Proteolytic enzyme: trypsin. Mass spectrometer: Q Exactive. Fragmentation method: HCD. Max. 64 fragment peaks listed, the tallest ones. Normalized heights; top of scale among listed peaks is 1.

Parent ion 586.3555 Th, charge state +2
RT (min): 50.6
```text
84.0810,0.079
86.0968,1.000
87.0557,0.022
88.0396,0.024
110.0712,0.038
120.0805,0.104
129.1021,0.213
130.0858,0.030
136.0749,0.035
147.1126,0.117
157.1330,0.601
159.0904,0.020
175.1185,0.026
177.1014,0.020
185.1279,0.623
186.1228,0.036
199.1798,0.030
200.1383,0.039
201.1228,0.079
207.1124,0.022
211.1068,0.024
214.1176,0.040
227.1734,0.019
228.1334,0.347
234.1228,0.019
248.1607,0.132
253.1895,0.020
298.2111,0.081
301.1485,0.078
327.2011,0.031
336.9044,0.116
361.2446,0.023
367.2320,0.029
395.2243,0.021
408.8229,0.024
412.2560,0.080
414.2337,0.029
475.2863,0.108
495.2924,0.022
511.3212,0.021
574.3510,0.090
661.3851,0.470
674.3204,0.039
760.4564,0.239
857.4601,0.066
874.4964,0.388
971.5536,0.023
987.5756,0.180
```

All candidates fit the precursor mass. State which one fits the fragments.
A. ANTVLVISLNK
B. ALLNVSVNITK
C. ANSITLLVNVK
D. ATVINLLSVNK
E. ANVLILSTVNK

ALLNVSVNITK, listed as B. Match counts for b and y ions: 2 for A, 13 for B, 1 for C, 1 for D and 3 for E.

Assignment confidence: 99%
Explained peaks:
147.11  y1
248.16  y2
361.24  y3
475.29  y4
574.35  y5
661.39  y6
760.46  y7
874.50  y8
987.58  y9
185.13  b2
298.21  b3
412.26  b4
511.32  b5
129.10  y1-H2O
130.09  y1-NH3
857.46  y8-NH3
395.22  b4-NH3
157.13  a2
186.12  internal NV-CO
199.18  internal LL-CO
200.14  internal LN-CO
214.12  internal NV
227.17  internal LL
228.13  internal LN
301.15  internal NVS
327.20  internal LNV
414.23  internal LNVS
84.08  imm K-NH3
86.10  imm L/I
87.06  imm N